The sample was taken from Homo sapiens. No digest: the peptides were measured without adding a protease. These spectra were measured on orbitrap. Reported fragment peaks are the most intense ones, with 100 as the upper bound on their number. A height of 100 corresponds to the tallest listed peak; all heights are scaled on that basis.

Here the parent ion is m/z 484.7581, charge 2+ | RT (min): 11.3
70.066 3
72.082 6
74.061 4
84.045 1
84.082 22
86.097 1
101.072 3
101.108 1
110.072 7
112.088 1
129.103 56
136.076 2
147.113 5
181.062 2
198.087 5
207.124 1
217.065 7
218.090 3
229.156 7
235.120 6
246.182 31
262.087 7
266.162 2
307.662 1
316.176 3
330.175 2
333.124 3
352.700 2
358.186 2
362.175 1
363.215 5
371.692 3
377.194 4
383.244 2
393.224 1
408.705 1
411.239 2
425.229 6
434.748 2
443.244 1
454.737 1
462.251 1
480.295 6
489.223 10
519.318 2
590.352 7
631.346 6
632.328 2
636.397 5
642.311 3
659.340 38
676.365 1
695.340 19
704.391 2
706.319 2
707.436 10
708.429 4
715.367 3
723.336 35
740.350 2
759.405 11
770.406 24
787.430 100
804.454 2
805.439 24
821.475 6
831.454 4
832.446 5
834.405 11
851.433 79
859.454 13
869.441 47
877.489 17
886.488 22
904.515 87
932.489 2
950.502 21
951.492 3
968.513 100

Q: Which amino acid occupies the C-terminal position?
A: Valine (V).

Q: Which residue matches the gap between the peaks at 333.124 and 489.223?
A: The spacing comes out at 156.099. That corresponds to arginine (R), residue mass 156.101.

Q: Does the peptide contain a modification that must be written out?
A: Yes. To report: oxidation on M1.

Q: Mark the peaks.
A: 246.182: y2 +KV | 383.244: y3 +H | 480.295: y4 +P | 636.397: y5 +R | 707.436: y6 +A | 821.475: y7 +N | 411.239: y7 2+ | 262.087: b2 +M[Oxidation]N | 333.124: b3 +A | 489.223: b4 +R | 723.336: b6 +PH | 362.175: b6 2+ | 851.433: b7 +K | 229.156: y2-NH3 | 804.454: y7-NH3 | 198.087: b2-CH4SO | 425.229: b4-CH4SO | 659.340: b6-CH4SO | 706.319: b6-NH3 | 787.430: b7-CH4SO | 834.405: b7-NH3 | 695.340: a6 | 968.513: p | 363.215: internal PHK | 519.318: internal RPHK | 70.066: P immonium | 72.082: V immonium | 84.082: K-NH3 immonium | 101.108: K immonium | 110.072: H immonium | 112.088: R-NH3 immonium

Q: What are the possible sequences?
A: M[Oxidation]NARPHKV 99%

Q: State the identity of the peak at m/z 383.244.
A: Assignment for m/z 383.244: y3, i.e. the last 3 residues (HKV), charge 1+.

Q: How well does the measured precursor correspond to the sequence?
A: The calculated m/z is 484.7584, so the error is -0.5 ppm.